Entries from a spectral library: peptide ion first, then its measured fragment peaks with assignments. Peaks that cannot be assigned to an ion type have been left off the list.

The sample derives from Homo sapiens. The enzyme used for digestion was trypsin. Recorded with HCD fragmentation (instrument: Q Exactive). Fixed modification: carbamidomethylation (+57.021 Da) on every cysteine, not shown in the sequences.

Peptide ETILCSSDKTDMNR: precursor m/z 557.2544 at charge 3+
133.043 77 Imm-C(cam)
175.119 71 y1
203.102 65 a2
213.086 54 b2-H2O
231.098 43 b2
274.122 57 internal-LC
326.172 70 b3-H2O
420.200 163 y3
439.256 52 b4-H2O
450.129 48 internal-CSSD
527.234 361 y9++
535.224 54 y4
598.246 47 y10-H2O++
598.743 140 y10-NH3++
607.251 999 y10++
636.275 175 y5
654.794 49 y11-H2O++
663.789 654 y11++
720.337 89 y12++
764.374 133 y6
966.437 64 y8
1053.465 172 y9
P(correct): 99%

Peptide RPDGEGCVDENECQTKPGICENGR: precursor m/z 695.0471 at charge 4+
133.043 164 Imm-C(cam)
215.102 77 internal-VD
226.082 78 internal-EN-H2O
230.150 85 internal-TK
232.140 200 y2
244.093 82 internal-EN
245.077 136 internal-DE
254.161 124 b2
289.097 100 internal-CQ
346.183 67 y3
359.119 52 internal-DEN
369.188 174 b3
377.651 73 b7-H2O++
386.656 232 b7++
390.143 69 internal-CQT
451.711 204 y8++
493.703 120 b9++
515.759 88 y9++
555.252 272 b5
558.229 58 b10++
566.284 112 y10++
612.274 335 b6
621.306 71 y11-H2O++
621.801 222 y11-NH3++
630.311 114 y11++
635.256 201 y5
679.767 90 b12++
710.327 398 y12++
710.825 423 y12++ 13C
744.312 121 a7
765.844 107 y13-H2O++
766.340 132 y13-NH3++
772.304 927 b7
774.849 173 y13++
775.345 191 y13++ 13C
805.362 97 y7
823.360 88 y14-NH3++
831.869 266 y14++
843.379 191 a8
871.373 314 b8
887.390 81 y15-H2O++
887.881 184 y15-NH3++
896.391 142 y15++
902.414 999 y8
945.394 147 y16-NH3++
945.891 188 y16-NH3++ 13C
953.904 259 y16++
954.402 415 y16++ 13C
986.400 395 b9
1003.439 59 y17++
1003.935 101 y17++ 13C
1030.511 74 y9
1115.439 190 b10
1131.562 78 y10
1229.489 59 b11
P(correct): 99%

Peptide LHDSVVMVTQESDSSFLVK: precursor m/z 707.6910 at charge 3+
130.086 109 y1-NH3
147.113 216 y1
183.113 60 internal-VT-H2O
201.123 61 internal-VT
212.103 57 internal-TQ-H2O
223.155 39 a2
230.114 322 internal-TQ
246.182 146 y2
251.151 178 b2
258.109 101 internal-QE
359.156 109 internal-TQE
359.266 112 y3
366.177 58 b3
391.696 90 b7++
401.202 43 internal-DSVV
441.234 78 b8++
453.207 55 b4
482.750 86 b9-H2O++
491.756 103 b9++
506.335 86 y4
524.284 62 a5
534.268 129 b5-H2O
552.278 292 b5
561.281 146 y10-H2O++
593.366 86 y5
612.294 55 y11-NH3++
623.351 56 a6
633.336 83 b6-H2O
651.347 811 b6
680.398 273 y6
754.395 94 a7
764.376 103 b7-H2O
782.387 999 b7
795.425 251 y7
853.463 49 a8
863.445 72 b8-H2O
865.433 41 y8-NH3
881.456 455 b8
882.458 876 y8
964.493 86 b9-H2O
982.503 70 b9
993.488 122 y9-H2O
1011.500 668 y9
1121.548 49 y10-H2O
1122.533 255 y10-NH3
1139.558 204 y10
1240.607 249 y11
P(correct): 99%